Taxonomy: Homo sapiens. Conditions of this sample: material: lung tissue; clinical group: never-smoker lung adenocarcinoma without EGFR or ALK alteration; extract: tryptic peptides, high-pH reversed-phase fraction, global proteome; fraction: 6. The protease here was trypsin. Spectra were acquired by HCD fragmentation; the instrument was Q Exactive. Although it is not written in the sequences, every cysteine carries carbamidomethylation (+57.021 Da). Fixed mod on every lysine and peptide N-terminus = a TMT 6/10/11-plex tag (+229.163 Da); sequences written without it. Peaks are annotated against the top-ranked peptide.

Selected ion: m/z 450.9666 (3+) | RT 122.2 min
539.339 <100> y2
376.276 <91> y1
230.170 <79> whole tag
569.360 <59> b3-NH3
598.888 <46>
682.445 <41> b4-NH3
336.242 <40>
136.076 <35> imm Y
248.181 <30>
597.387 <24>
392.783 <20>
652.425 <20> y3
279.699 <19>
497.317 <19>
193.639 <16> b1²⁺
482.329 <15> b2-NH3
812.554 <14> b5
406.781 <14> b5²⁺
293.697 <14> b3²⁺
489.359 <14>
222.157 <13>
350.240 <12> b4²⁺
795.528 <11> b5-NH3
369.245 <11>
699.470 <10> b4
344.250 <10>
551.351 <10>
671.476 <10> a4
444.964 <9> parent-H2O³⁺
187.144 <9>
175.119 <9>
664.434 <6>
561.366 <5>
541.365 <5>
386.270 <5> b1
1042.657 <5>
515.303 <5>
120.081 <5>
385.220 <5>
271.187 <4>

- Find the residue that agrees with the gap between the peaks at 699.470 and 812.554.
  Gap: 113.084 | Match: leucine or isoleucine (L/I) | Residue mass: 113.084

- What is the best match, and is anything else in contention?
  {"RLSLLYK": "almost certain, 99%"}

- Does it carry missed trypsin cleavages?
  1, after R1.

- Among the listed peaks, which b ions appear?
  b1, b3, b4 and b5.

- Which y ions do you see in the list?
  y1, y2 and y3.